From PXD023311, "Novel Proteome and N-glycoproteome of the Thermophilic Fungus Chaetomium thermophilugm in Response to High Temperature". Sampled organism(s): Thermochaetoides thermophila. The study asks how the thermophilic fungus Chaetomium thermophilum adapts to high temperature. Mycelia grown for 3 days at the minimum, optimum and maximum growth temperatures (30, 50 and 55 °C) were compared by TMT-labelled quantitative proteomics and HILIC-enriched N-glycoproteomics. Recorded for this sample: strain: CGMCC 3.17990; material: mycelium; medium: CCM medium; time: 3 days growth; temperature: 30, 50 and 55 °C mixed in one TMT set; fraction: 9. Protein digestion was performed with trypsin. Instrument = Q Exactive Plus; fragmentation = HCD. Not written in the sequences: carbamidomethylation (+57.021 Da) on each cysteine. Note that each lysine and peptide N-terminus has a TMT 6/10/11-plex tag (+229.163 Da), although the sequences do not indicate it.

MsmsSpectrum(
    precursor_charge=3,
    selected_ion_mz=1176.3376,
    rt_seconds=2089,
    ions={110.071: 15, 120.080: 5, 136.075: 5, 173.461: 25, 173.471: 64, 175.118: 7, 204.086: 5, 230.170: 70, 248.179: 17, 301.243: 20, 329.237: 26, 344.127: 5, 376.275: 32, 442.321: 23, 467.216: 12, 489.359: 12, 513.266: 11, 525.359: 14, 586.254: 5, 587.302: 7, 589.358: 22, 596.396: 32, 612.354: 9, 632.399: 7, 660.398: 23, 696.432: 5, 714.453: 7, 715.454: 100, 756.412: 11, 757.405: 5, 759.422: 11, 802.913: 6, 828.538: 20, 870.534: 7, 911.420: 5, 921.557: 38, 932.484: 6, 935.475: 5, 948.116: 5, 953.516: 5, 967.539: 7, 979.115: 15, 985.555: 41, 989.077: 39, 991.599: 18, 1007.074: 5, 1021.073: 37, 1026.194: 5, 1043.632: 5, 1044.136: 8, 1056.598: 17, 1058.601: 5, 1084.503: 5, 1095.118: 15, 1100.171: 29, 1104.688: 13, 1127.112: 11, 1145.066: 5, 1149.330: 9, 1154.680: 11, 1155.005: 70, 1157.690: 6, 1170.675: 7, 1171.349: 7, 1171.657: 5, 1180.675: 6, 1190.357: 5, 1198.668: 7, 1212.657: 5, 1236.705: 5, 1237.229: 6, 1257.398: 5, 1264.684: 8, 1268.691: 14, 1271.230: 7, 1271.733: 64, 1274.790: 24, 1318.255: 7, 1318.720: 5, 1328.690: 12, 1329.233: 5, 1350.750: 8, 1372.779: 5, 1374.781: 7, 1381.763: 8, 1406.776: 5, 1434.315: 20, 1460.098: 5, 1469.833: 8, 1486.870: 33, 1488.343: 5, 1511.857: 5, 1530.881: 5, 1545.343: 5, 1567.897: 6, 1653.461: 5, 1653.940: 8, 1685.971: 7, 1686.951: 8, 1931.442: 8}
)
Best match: VLM(+15.99)APIDPMDIEIKPDGIIYLPEIK (almost certain, 99%)
Modified residues: oxidation on M3
Molecular formula: C155[13C]12H275N30[15N]3O44S2
Monoisotopic mass: 3526.0051 Da
Bond coverage: 18 of 24
Protein: Mitochondrial genome maintenance protein MGM101 (CTHT_0044670, G0S960)
Order not shown by the fragments: P5-I6, P8-M9, I13-K14, P15-D16, G17-I18, P22-E23
Fragment matches: 136.075 (Y immonium); 230.170 (cleaved tag); 301.243 (a_1); 329.237 (b_1); 344.127 (DPM internal); 376.275 (y_1); 442.321 (b_2); 489.359 (y_2); 525.359 (b_3-CH4SO); 586.254 (PMDIE internal); 589.358 (b_3); 596.396 (b_4-CH4SO); 632.399 (a_4); 660.398 (b_4); 715.454 (y_4); 828.538 (y_5); 870.534 (b_6); 921.557 (b_7-CH4SO); 967.539 (b_7-H2O); 979.115 (y_13++); 985.555 (b_7); 991.599 (y_6); 1021.073 (b_14++); 1043.632 (y_14++); 1044.136 (y_14++ isotope); 1100.171 (y_15++); 1104.688 (y_7); 1127.112 (b_16++); 1155.005 (precursor-CH4SO+++); 1157.690 (y_16++); 1170.675 (precursor-NH3+++); 1264.684 (b_10-CH4SO); 1271.733 (y_18++); 1274.790 (y_9); 1328.690 (b_10); 1329.233 (y_19++); 1372.779 (y_10-NH3); 1406.776 (b_21++); 1434.315 (y_21++); 1469.833 (y_22++); 1486.870 (y_11)